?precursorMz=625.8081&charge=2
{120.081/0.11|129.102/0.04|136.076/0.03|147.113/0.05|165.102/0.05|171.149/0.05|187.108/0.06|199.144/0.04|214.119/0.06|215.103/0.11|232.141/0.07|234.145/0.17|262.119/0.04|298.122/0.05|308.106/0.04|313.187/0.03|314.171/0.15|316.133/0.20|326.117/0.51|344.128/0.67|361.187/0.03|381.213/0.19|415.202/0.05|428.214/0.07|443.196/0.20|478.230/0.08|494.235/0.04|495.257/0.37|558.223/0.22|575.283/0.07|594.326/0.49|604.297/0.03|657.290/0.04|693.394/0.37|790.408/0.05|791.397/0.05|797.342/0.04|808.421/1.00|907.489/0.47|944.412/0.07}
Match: C[Pyro-carbamidomethyl]LSVINLM[Oxidation]SSK - 30%
Peak labels: 147.113: y1, 234.145: y2, 808.421: y7, 907.489: y8, 344.128: b3, 443.196: b4, 129.102: y1-H2O, 790.408: y7-H2O, 791.397: y7-NH3, 326.117: b3-H2O, 316.133: a3, 415.202: a4, 187.108: SV internal

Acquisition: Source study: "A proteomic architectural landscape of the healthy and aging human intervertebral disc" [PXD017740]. The sample was prepared from Homo sapiens. Recorded for this sample: material: intervertebral disc; extract: 4M guanidine hydrochloride extract, tryptic peptides; fraction: high pH reversed-phase fraction 2. The proteins had been digested by trypsin. The spectra come from Orbitrap Fusion Lumos, and fragmentation was by HCD.